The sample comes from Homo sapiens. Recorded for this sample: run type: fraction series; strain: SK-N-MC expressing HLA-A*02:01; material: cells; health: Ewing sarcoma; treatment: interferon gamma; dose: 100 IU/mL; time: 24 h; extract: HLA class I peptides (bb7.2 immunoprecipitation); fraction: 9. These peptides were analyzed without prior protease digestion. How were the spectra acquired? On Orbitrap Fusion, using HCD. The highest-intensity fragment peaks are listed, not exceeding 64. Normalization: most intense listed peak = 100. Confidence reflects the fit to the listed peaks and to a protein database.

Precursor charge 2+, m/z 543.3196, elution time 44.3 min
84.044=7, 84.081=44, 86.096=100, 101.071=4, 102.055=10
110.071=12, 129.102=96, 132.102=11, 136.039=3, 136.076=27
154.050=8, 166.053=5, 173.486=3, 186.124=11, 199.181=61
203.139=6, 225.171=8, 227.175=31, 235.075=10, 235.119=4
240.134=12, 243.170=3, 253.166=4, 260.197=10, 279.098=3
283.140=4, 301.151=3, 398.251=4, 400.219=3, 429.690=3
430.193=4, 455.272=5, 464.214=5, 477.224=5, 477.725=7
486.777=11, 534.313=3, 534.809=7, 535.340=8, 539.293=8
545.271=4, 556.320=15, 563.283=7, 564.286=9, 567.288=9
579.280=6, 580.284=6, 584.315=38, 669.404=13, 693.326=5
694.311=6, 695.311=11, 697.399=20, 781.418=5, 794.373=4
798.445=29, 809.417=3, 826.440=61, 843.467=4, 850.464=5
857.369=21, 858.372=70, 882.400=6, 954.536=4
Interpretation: RIQGELEKL
Est. probability: 0.50
Could also be: RLQGELEKL 0.50
Neutral mass: 1084.625 Da
Fragment assignments, taking the likeliest candidate: 84.044 [E-H2O immonium], 84.081 [K-NH3 immonium], 86.096 [L/I immonium], 101.071 [Q immonium], 102.055 [E immonium], 132.102 [y1], 243.170 [y2-NH3], 253.166 [b2-NH3], 260.197 [y2], 398.251 [b3], 455.272 [b4], 534.313 [parent-H2O++], 534.809 [parent-NH3++], 556.320 [a5], 567.288 [b5-NH3], 584.315 [b5], 669.404 [a6], 697.399 [b6], 798.445 [a7], 809.417 [b7-NH3], 826.440 [b7], 954.536 [b8]